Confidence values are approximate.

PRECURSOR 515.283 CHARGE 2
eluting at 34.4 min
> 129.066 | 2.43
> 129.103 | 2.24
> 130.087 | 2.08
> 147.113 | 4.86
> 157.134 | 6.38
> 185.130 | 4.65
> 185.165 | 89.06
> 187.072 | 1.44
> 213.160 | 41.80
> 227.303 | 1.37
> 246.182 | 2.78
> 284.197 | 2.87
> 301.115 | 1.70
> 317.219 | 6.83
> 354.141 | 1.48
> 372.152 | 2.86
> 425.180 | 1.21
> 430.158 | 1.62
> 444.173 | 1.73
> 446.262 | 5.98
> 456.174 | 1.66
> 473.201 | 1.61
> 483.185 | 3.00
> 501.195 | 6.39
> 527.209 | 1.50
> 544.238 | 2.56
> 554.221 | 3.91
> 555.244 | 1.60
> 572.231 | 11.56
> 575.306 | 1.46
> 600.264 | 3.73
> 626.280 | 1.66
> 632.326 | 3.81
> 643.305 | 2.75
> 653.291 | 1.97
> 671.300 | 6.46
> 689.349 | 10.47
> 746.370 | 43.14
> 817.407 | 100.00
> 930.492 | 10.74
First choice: VLAGGGEEAVK
P(correct): 0.99
Chemical formula: C44H76N12O16
Calculated mass: 1028.5502 Da
Bond coverage: 10 of 10
Measured neutral mass: 1028.551 Da
Labelled peaks: 129.066 -> int(AG); 129.103 -> y(1)-H2O; 130.087 -> y(1)-NH3; 147.113 -> y(1); 157.134 -> int(LA-CO); 185.130 -> int(LA); 185.165 -> a(2); 187.072 -> int(GE); 213.160 -> b(2); 246.182 -> y(2); 284.197 -> b(3); 301.115 -> int(GGGE); 317.219 -> y(3); 446.262 -> y(4); 575.306 -> y(5); 632.326 -> y(6); 689.349 -> y(7); 746.370 -> y(8); 817.407 -> y(9); 930.492 -> y(10)

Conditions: Source species: Arabidopsis thaliana. Sample conditions: strain: Col-0; material: seedlings, 7-day-old; extract: streptavidin pull-down of biotinylated proteins, on-bead trypsin digest. Peptides were generated by digestion with trypsin. Spectra were recorded on Orbitrap Exploris 480 using HCD fragmentation.